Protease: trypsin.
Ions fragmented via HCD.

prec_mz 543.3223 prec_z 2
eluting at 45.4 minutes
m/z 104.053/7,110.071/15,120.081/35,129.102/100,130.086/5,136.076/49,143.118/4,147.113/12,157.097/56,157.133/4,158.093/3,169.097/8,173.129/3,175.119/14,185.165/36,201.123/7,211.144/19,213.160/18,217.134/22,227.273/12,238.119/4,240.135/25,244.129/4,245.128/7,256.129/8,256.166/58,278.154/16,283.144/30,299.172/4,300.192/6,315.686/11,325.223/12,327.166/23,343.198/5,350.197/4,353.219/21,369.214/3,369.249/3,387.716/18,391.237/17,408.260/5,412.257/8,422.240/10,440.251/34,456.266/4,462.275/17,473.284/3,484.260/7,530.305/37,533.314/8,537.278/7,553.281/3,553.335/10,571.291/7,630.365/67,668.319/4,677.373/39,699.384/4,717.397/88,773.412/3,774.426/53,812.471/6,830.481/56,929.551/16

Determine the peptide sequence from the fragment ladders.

Precursor m/z 543.3223, charge 2+, neutral mass 1084.630 Da.

The y series goes from the C-terminus, and its starting value is water plus a proton (19.018):
y1 147.113: +128.095 = K
y2 278.154: +131.041 = M
y3 391.237: +113.083 = L/I
y4 462.275: +71.038 = A
y5 533.314: +71.039 = A
y6 630.365: +97.051 = P
y7 717.397: +87.032 = S
y8 830.481: +113.084 = L/I
y9 929.551: +99.070 = V
How far from the last y ion to MH+? 156.09 = a gap, perhaps R, or G + V

b ladder, starting at 1.007 for a proton, read from the N-terminus:
b? 157.097: +156.090 = a gap, perhaps R, or G + V
b? 256.166: +99.069 = V
b? 369.249: +113.083 = L/I
b? 553.335: +184.086 = a gap, perhaps P + S

The steps fix [gap 156.090]VLSPAALMK, where a mass stands for residues that they leave open. Each L may be isoleucine.

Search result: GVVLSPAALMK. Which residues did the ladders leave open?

GV weighs 156.090, for the gap of 156.090.
The whole peptide comes to 1084.631 Da, against 1084.630 measured.

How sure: 0.99
Fragment annotation:
mz,ion
104.053,imm M
129.102,a2
130.086,y1-NH3
147.113,y1
157.097,b2
169.097,internal PA
173.129,internal LS-CO
185.165,internal VL-CO
201.123,internal LS
213.160,internal VL
238.119,internal SPA-H2O
240.135,internal PAA
256.129,internal SPA
256.166,b3
278.154,y2
300.192,internal VLS
315.686,y6++
327.166,internal SPAA
350.197,y7-H2O++
353.219,internal PAAL
369.214,internal LSPA
369.249,b4
391.237,y3
462.275,y4
484.260,internal PAALM
533.314,y5
553.335,b6
630.365,y6
699.384,y7-H2O
717.397,y7
812.471,y8-H2O
830.481,y8
929.551,y9